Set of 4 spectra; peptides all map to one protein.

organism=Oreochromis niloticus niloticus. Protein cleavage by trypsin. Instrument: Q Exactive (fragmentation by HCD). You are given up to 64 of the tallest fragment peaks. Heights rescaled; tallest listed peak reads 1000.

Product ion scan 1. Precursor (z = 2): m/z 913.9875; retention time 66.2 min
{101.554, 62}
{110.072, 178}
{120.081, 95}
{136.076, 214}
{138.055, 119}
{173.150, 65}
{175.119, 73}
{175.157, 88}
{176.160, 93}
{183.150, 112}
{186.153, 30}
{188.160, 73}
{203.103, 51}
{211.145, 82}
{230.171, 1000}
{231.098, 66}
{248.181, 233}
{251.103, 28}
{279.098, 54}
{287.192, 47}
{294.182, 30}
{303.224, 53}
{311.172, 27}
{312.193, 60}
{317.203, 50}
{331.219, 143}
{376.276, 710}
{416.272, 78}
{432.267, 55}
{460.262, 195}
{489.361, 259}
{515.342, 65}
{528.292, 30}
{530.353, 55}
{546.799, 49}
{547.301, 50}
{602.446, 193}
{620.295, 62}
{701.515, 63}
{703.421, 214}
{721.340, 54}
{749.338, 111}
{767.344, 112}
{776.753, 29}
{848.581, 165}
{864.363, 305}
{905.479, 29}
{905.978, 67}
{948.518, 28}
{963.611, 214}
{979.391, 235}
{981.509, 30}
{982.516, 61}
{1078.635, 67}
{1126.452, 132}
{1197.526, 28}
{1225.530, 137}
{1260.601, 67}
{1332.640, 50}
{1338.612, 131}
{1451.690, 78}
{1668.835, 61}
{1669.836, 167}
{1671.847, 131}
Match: (+229.16)-TEC(+57.02)EN(+0.98)DFVLIK(+229.16)
Probability correct: 0.99
Alternative assignments: n/a
Labelled peaks:
376.276,y1
489.361,y2
602.446,y3
701.515,y4
848.581,y5
963.611,y6
1078.635,y7
331.219,b1
460.262,b2
620.295,b3
749.338,b4
864.363,b5
979.391,b6
1126.452,b7
1225.530,b8
1338.612,b9
1451.690,b10
303.224,a1
432.267,a2
721.340,a4
1197.526,a8
905.479,parent-17^2+
120.081,imm(F)
230.171,cleaved tag

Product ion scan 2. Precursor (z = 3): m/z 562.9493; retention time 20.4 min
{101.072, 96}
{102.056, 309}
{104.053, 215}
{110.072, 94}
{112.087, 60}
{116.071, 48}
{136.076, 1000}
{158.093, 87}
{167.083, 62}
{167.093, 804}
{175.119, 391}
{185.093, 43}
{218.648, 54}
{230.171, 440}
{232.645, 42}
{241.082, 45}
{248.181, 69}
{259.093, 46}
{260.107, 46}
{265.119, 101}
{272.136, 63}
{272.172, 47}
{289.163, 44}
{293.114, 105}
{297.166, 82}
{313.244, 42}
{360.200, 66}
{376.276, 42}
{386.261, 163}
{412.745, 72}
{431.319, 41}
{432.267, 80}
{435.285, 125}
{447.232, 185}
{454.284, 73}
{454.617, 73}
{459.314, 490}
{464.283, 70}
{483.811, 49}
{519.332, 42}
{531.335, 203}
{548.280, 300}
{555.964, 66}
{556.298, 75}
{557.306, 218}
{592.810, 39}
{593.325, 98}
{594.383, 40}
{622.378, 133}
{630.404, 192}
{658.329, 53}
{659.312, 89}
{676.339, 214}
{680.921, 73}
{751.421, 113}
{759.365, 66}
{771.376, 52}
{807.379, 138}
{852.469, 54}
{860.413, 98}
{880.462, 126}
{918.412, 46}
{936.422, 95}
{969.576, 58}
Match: TK(+229.16)YEEMQTSANR
Probability correct: 0.99
Alternative assignments: n/a
Labelled peaks:
175.119,y1
289.163,y2
360.200,y3
447.232,y4
548.280,y5
676.339,y6
807.379,y7
936.422,y8
459.314,b2
622.378,b3
751.421,b4
880.462,b5
158.093,y1-17
272.136,y2-17
658.329,y6-18
659.312,y6-17
918.412,y8-18
431.319,a2
594.383,a3
852.469,a5
241.082,EE-18 internal
259.093,EE internal
260.107,MQ internal
265.119,YE-28 internal
293.114,YE internal
101.072,imm(Q)
102.056,imm(E)
104.053,imm(M)
112.087,imm(R-17)
136.076,imm(Y)
230.171,cleaved tag

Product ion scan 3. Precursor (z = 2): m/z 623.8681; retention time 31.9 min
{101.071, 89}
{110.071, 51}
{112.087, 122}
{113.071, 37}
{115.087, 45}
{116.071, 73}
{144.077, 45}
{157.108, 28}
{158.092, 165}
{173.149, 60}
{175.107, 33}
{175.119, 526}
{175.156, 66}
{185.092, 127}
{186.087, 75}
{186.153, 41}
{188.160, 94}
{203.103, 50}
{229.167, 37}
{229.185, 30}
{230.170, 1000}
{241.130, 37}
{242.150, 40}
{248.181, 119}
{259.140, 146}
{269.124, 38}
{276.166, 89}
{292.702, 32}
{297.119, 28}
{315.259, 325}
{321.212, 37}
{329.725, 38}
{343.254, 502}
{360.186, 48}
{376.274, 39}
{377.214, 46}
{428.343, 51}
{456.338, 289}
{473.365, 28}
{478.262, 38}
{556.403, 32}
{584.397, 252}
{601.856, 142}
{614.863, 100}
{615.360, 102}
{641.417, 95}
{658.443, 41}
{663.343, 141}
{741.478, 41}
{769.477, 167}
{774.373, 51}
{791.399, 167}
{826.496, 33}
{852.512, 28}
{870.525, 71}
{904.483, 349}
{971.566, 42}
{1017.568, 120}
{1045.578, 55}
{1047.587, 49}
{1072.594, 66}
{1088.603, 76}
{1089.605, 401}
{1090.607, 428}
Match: (+229.16)-LLQGQTTTR
Probability correct: 0.99
Alternative assignments: n/a
Labelled peaks:
175.119,y1
276.166,y2
377.214,y3
478.262,y4
663.343,y6
791.399,y7
904.483,y8
343.254,b1
456.338,b2
584.397,b3
641.417,b4
769.477,b5
870.525,b6
971.566,b7
157.108,y1-18
158.092,y1-17
259.140,y2-17
360.186,y3-17
774.373,y7-17
852.512,b6-18
315.259,a1
428.343,a2
556.403,a3
741.478,a5
614.863,parent-18^2+
615.360,parent-17^2+
175.107,TT-28 internal
185.092,TT-18 internal
186.087,QG internal
203.103,TT internal
242.150,LQ internal
101.071,imm(Q)
112.087,imm(R-17)
230.170,cleaved tag

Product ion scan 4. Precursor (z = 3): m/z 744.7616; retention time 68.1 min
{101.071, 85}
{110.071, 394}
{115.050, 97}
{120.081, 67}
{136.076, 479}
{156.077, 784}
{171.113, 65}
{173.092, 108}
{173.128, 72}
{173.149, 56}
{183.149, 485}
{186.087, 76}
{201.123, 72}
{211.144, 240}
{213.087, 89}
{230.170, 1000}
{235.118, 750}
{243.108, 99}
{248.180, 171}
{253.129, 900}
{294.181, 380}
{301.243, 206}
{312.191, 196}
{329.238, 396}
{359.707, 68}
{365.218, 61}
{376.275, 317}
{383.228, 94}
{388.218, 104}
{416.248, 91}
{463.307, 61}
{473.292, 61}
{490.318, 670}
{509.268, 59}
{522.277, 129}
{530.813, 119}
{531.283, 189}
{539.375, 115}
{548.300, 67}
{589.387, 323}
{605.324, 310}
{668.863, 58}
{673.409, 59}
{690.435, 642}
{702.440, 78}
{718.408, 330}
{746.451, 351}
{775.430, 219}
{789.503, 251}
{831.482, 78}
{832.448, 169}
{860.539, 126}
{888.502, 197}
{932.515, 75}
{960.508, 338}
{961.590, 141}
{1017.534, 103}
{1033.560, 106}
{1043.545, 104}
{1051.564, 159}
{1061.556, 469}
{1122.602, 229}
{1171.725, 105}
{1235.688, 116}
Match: (+229.16)-GFGGGLGGQTPITAVTVNK(+229.16)
Probability correct: 0.99
Alternative assignments: n/a
Labelled peaks:
376.275,y1
490.318,y2
589.387,y3
690.435,y4
789.503,y5
860.539,y6
961.590,y7
1171.725,y9
548.300,b4
605.324,b5
718.408,b6
775.430,b7
832.448,b8
960.508,b9
1061.556,b10
473.292,y2-17
673.409,y4-17
416.248,b2-18
1043.545,b10-18
932.515,a9
1033.560,a10
243.108,GGQ internal
294.181,TPI-18 internal
312.191,TPI internal
383.228,PITA internal
101.071,imm(Q)
120.081,imm(F)
230.170,cleaved tag

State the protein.
Keratin 8 (krt8, I3JRI8).

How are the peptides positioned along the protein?
GFGGGLGGQTPITAVTVNK (73-91), LLQGQTTTR (146-154), TECENDFVLIK (208-218), TKYEEMQTSANR (305-316).

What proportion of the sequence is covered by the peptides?
In residues: 51 of 520, or 10%.